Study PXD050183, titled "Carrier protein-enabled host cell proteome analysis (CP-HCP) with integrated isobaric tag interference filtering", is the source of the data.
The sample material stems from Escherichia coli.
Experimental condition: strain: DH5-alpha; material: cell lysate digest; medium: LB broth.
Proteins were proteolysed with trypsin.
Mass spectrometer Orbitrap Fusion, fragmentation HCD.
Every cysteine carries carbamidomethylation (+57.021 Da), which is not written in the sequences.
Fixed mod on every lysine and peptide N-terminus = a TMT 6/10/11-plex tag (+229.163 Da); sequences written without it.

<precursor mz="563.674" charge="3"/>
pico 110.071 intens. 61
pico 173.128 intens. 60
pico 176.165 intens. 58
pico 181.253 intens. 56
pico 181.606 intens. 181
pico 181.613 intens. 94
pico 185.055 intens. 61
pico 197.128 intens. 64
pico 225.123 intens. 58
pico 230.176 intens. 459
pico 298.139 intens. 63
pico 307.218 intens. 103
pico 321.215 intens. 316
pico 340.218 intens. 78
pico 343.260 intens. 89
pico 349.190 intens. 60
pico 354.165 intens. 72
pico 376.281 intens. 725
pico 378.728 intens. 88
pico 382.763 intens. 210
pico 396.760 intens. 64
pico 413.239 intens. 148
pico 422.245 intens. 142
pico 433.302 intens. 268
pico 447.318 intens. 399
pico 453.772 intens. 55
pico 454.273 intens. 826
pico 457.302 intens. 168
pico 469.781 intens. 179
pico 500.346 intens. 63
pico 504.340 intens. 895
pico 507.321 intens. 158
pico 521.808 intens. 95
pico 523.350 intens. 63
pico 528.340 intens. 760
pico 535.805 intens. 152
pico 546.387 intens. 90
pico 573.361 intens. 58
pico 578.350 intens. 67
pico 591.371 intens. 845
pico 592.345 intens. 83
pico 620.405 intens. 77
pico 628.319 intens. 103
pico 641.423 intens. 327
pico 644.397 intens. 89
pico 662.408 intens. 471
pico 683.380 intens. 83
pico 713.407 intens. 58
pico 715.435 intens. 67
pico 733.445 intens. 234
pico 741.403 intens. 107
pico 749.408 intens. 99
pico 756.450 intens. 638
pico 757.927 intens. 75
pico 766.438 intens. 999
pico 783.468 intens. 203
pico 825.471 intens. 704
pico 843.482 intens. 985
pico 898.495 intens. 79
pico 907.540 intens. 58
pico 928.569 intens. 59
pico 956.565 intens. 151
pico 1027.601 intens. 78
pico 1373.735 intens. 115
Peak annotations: 376.281 is y1 | 447.318 is y2 | 504.340 is y3 | 591.371 is y4 | 662.408 is y5 | 733.445 is y6 | 343.260 is b1 | 457.302 is b2 | 528.340 is b3 | 641.423 is b4 | 756.450 is b5 | 843.482 is b6 | 956.565 is b7 | 1027.601 is b8 | 573.361 is y4-H2O | 644.397 is y5-H2O | 715.435 is y6-H2O | 825.471 is b6-H2O | 500.346 is a3 | 928.569 is a7
Best hit: LNAIDSLAASGAK (confidence 99%)
PTMs: only the fixed ones; Chemical formula: C68[13C]8H131N17[15N]2O23; Monoisotopic mass: 1687.9874 Da; Explained intensity: 54%; Protein match: L-arabinose-binding periplasmic protein (araF, P02924); Protein positions: 70-82; Species: Escherichia coli; Cleavage: one end was not made by the enzyme